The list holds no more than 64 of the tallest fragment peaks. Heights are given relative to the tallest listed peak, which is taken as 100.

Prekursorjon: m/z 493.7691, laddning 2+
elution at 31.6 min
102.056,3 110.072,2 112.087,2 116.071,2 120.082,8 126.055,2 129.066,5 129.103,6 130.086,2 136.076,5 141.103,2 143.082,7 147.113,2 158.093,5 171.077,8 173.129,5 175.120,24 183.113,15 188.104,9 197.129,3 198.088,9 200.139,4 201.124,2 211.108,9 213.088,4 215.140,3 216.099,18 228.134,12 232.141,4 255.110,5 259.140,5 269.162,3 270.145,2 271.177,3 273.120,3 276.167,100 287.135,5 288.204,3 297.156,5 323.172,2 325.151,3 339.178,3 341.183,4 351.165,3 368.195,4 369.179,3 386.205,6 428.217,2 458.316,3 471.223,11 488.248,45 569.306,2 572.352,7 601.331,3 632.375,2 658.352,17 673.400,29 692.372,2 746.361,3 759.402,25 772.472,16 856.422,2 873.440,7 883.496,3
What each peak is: 175.120 y1 +R, 276.167 y2 +T, 488.248 y4 +PD, 601.331 y5 +I, 658.352 y6 +G, 759.402 y7 +T, 873.440 y8 +N, 228.134 b2 +LN, 386.205 b4 +TG, 158.093 y1-NH3, 259.140 y2-NH3, 471.223 y4-NH3, 856.422 y8-NH3, 428.217 y8-H2O++, 211.108 b2-NH3, 368.195 b4-H2O, 369.179 b4-NH3, 200.139 a2, 188.104 internal NT-CO, 198.088 internal NT-H2O, 213.088 internal PD, 216.099 internal NT, 255.110 internal NTG-H2O, 273.120 internal NTG, 112.087 imm. R-NH3
Suggested sequence: LNTGIPDTR
Match probability: 99%
Other contenders: none in contention
Calculated monoisotopic mass: 985.5193 Da
Share of listed intensity explained: 64%
Backbone bonds with an ion: 7 of 8
Observed mass: 985.524 Da

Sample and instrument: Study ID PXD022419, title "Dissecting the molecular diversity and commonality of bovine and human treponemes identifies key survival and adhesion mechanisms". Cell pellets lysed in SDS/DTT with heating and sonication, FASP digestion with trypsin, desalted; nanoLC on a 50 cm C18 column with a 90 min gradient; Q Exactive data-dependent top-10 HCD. Protease used: trypsin. The experiment used Q Exactive as its mass spectrometer.